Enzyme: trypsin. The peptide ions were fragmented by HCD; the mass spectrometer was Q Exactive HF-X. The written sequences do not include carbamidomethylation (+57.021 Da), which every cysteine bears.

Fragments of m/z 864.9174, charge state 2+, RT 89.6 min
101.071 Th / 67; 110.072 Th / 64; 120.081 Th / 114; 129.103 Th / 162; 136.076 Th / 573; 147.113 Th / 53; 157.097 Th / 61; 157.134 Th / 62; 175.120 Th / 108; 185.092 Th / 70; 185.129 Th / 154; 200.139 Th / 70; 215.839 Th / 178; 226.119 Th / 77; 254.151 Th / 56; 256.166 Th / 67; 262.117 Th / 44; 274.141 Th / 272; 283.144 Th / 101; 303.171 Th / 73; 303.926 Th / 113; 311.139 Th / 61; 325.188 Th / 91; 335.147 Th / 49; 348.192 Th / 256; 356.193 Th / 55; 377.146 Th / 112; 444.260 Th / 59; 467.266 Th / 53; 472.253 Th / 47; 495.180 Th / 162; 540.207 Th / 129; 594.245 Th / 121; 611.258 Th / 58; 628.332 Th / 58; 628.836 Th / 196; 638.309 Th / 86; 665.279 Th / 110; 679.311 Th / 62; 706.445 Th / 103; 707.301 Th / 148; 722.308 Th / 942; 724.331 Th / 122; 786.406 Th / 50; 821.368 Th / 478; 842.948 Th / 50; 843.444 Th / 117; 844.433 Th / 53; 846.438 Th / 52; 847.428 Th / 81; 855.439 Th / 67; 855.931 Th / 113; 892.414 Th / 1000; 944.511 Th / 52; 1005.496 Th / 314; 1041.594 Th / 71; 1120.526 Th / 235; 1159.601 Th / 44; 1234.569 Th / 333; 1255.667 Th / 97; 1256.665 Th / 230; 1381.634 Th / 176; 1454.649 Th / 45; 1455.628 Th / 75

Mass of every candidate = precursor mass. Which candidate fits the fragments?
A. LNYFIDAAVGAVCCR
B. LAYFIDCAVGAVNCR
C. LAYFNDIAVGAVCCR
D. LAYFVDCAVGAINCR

LAYFNDIAVGAVCCR, listed as C.

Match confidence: secure
Peak assignments: 892.414 (y8), 722.308 (y6), 136.076 (imm Y), 821.368 (y7), 1234.569 (y11), 1005.496 (y9), 348.192 (b3), 1120.526 (y10), 1381.634 (y12), 129.103 (int(VG-CO)), 495.180 (y3), 185.129 (b2), 707.301 (b6-NH3), 540.207 (int(YFND)), 724.331 (b6), 594.245 (y4), 120.081 (imm F), 377.146 (int(FND)), 665.279 (y5), 175.120 (y1), 283.144 (int(YF-CO)), 157.134 (a2), 311.139 (int(YF)), 157.097 (int(VG)), 335.147 (y2), 262.117 (int(FN))